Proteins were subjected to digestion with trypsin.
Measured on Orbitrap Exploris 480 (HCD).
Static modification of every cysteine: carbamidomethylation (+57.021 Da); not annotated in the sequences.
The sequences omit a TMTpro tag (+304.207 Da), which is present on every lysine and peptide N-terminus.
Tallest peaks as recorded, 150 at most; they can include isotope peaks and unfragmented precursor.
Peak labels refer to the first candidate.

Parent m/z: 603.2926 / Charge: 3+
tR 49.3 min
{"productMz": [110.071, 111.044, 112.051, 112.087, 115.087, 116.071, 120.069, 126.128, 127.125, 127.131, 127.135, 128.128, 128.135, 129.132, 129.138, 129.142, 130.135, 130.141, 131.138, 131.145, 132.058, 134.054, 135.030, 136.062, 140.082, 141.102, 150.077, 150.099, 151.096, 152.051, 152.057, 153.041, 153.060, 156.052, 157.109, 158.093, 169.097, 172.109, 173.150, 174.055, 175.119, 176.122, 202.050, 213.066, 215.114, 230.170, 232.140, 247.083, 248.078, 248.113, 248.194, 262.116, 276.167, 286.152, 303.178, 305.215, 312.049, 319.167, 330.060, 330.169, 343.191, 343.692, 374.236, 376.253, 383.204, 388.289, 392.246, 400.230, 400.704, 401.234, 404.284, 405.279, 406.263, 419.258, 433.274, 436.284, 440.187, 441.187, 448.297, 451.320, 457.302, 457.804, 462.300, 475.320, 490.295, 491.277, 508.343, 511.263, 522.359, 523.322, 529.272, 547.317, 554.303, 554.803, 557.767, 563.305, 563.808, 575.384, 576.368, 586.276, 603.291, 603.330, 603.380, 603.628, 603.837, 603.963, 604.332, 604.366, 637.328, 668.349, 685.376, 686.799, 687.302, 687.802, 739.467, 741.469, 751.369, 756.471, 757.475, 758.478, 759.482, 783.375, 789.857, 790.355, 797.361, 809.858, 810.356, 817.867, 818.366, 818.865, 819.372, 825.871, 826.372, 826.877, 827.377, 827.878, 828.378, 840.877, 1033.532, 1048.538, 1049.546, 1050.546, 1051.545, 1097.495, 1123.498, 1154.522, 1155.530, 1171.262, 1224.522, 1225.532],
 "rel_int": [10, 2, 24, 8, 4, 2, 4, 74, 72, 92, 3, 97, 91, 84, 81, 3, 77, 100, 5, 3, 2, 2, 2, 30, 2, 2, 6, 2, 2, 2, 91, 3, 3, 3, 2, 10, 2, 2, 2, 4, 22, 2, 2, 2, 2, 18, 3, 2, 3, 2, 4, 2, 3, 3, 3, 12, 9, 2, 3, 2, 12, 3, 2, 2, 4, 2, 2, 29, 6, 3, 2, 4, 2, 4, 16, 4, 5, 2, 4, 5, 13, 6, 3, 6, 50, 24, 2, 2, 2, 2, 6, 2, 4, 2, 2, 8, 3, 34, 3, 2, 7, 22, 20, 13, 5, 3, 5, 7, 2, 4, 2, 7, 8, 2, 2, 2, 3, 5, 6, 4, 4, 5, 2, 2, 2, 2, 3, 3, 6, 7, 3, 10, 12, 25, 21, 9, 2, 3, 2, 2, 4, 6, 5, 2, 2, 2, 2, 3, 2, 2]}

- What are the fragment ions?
  y1 +R	175.119
y2 +G	232.140
y3 +A	303.178
y4 +P	400.230
y5 +E	529.272
y6 +R	685.376
y6^2+	343.191
y7^2+ +D	400.704
y10^2+ +GQE	557.767
y11^2+ +G	586.276
b1 +N	419.258
b2 +W(diox)	637.328
b4 +GG	751.369
b7 +QED	1123.498
y1-H2O	157.109
y1-NH3	158.093
y2-NH3	215.114
y3-NH3	286.152
y4-NH3	383.204
y5-H2O	511.263
y6-NH3	668.349
y7-NH3	783.375
y10-NH3	1097.495
y11-NH3	1154.522
y12-NH3^2+	686.799
prec^3+	603.291
immonium R-NH3	112.087
tag ion	305.215
tag reporter	126.128
tag reporter	127.125
tag reporter	127.131
tag reporter	127.135
tag reporter	128.128
tag reporter	128.135
tag reporter	129.132
tag reporter	129.138
tag reporter	129.142
tag reporter	130.135
tag reporter	130.141
tag reporter	131.138
tag reporter	131.145
y1 iso1	176.122
y6^2+ iso1	343.692
y4 iso1	401.234
prec^3+ iso1	603.628
prec^3+ iso2	603.963
y12-NH3^2+ iso1	687.302
y12-NH3^2+ iso2	687.802
y11-NH3 iso1	1155.530

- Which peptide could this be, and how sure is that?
  NW(diox)GGQEDREPAGR (0.90)

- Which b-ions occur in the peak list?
  b1, b2, b4 and b7.

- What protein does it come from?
  Pre-B-cell leukemia transcription factor-interacting protein 1 (PBXIP1, Q96AQ6), residues 504 to 516.